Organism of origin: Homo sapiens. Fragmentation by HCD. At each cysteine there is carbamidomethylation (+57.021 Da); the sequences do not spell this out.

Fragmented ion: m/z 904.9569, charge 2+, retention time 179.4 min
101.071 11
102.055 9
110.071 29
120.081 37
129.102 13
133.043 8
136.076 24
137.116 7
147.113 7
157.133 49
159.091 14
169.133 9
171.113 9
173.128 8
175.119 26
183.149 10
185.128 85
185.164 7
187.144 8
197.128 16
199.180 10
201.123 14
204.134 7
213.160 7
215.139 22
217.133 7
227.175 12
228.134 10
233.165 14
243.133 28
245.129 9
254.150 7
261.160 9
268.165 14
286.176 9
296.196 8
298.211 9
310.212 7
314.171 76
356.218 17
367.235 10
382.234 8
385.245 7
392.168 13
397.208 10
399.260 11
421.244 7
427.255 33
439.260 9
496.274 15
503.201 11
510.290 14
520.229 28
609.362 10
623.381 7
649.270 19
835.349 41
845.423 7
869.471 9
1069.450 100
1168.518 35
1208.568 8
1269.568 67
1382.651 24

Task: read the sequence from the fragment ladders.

The precursor's neutral mass is 1807.899 Da, given m/z 904.9569 and charge 2+.

Series: y; read from: C-terminus; start: water plus a proton (19.018):
y1 175.119: +156.101 = R
y3 392.168: +217.049 = a gap consistent with C(+57.02) + G
y4 520.229: +128.061 = Q
y5 649.270: +129.041 = E
y6 835.349: +186.079 = W
y8 1069.450: +234.101 = a gap consistent with A + Y, or F + S, or H + P
y9 1168.518: +99.068 = V
y10 1269.568: +101.050 = T
y11 1382.651: +113.083 = L/I
Final y -> MH+: 426.26 = residues left unassigned

b series, read from the N-terminus, starting from a proton (1.007):
b2 185.128: +184.121 = a gap consistent with A + L/I
b3 314.171: +129.043 = E
b4 427.255: +113.084 = L/I

So far the sequence reads [gap 184.121]ELLTV[gap 234.101]WEQ[gap 217.049]R, with masses in place of the unread parts. Mass does not tell L from I, so L stands for either.

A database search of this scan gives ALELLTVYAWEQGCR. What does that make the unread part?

184.121: AL, 184.121 by calculation
234.101: YA, 234.100 by calculation
217.049: GC[Carbamidomethyl], 217.052 by calculation
The peptide's calculated mass is 1807.893 Da.

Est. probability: 99%
Annotated peaks: y1 +R at 175.119, y3 +GC at 392.168, y4 +Q at 520.229, y5 +E at 649.270, y6 +W at 835.349, y8 +YA at 1069.450, y9 +V at 1168.518, y10 +T at 1269.568, y11 +L at 1382.651, b2 +AL at 185.128, b3 +E at 314.171, b4 +L at 427.255, y4-NH3 at 503.201, b6-H2O at 623.381, a2 at 157.133, a3 at 286.176, a4 at 399.260, internal TV-CO at 173.128, internal LT-CO at 187.144, internal LT-H2O at 197.128, internal LL-CO at 199.180, internal TV at 201.123, internal LT at 215.139, internal LL at 227.175, internal LE at 243.133, internal LEL at 356.218, immonium Q at 101.071, immonium E at 102.055, immonium C(cam) at 133.043, immonium Y at 136.076, immonium W at 159.091